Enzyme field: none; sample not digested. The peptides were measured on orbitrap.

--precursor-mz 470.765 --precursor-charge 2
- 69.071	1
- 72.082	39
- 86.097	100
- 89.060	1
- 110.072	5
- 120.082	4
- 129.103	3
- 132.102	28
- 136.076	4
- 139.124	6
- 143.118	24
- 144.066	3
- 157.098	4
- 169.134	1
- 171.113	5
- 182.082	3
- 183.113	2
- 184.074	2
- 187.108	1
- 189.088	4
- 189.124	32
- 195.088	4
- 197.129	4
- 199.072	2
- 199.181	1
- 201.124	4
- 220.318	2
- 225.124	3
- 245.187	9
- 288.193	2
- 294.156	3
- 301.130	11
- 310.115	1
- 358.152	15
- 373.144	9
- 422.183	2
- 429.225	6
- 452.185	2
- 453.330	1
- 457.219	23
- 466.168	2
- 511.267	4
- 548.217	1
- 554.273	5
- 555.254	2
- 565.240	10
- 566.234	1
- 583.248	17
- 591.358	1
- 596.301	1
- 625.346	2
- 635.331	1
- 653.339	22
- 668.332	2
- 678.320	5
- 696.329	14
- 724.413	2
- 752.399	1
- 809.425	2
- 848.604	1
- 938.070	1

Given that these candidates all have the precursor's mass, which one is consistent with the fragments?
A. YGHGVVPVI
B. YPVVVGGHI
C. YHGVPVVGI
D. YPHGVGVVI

Choice C, YHGVPVVGI. Matched b and y ion counts: 3 for A, 2 for B, 10 for C and 3 for D.

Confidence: high, 90%
Peak labels:
mz,ion
72.082,imm. V
86.097,imm. L/I
110.072,imm. H
129.103,internal GV-CO
132.102,y1
136.076,imm. Y
157.098,internal GV
169.134,internal VP-CO
171.113,y2-H2O
189.124,y2
195.088,internal HG
197.129,internal VP
288.193,y3
294.156,internal HGV
301.130,b2
358.152,b3
429.225,a4
457.219,b4
554.273,b5
625.346,a6
635.331,b6-H2O
653.339,b6
724.413,a7
752.399,b7
809.425,b8